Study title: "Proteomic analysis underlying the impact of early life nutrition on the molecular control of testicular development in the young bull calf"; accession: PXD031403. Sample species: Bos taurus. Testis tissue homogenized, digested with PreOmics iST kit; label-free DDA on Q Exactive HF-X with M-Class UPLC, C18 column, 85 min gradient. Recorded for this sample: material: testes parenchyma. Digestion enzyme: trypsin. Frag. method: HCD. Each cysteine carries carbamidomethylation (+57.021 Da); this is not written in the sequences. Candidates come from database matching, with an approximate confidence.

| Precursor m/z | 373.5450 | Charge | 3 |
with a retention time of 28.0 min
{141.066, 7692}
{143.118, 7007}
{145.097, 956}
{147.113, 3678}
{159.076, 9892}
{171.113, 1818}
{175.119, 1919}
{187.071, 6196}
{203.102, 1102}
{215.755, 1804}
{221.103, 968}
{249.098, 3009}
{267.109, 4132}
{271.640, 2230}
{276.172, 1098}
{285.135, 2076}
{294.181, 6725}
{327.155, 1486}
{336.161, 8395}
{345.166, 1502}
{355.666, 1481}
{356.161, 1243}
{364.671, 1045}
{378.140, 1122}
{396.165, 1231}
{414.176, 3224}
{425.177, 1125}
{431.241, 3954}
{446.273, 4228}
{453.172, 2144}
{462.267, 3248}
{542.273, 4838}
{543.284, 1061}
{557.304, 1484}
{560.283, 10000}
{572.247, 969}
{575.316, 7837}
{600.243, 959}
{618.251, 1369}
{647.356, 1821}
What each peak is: y1 at 147.113, a2 at 203.102
Top candidate: TEISHYLKK
Posterior probability: 60%